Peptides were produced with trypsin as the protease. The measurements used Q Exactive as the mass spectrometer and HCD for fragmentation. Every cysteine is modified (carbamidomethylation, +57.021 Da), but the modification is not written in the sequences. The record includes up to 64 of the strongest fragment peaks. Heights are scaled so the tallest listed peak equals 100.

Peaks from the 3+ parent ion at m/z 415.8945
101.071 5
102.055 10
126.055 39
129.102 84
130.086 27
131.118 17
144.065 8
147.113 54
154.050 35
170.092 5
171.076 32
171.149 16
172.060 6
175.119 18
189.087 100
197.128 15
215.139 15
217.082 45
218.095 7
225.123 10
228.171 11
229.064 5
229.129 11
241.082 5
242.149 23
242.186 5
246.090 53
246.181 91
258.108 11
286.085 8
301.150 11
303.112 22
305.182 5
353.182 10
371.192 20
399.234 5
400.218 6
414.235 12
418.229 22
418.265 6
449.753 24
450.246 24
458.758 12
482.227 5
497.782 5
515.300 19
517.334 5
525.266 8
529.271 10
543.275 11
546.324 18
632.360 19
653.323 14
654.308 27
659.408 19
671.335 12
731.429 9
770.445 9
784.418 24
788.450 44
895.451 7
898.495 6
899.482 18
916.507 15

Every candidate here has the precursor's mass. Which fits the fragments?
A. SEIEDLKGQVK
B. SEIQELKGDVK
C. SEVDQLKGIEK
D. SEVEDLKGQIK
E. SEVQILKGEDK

Option B, SEIQELKGDVK.

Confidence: almost certain, 99%
Peak annotations: 147.113 = y1 | 246.181 = y2 | 418.229 = y4 | 546.324 = y5 | 659.408 = y6 | 788.450 = y7 | 916.507 = y8 | 458.758 = y8^2 | 515.300 = y9^2 | 217.082 = b2 | 129.102 = y1-18 | 130.086 = y1-17 | 228.171 = y2-18 | 400.218 = y4-18 | 770.445 = y7-18 | 898.495 = y8-18 | 899.482 = y8-17 | 449.753 = y8-18^2 | 450.246 = y8-17^2 | 189.087 = a2 | 242.149 = int(IQ) | 242.186 = int(LK) | 258.108 = int(QE) | 301.150 = int(KGD) | 353.182 = int(EIQ-18) | 371.192 = int(EIQ) | 414.235 = int(LKGD) | 101.071 = Q immonium | 102.055 = E immonium
Likely co-fragmented peptide: VVDVIGTK (2+), giving 305.182 = y3 | 418.265 = y4 | 517.334 = y5 | 632.360 = y6 | 731.429 = y7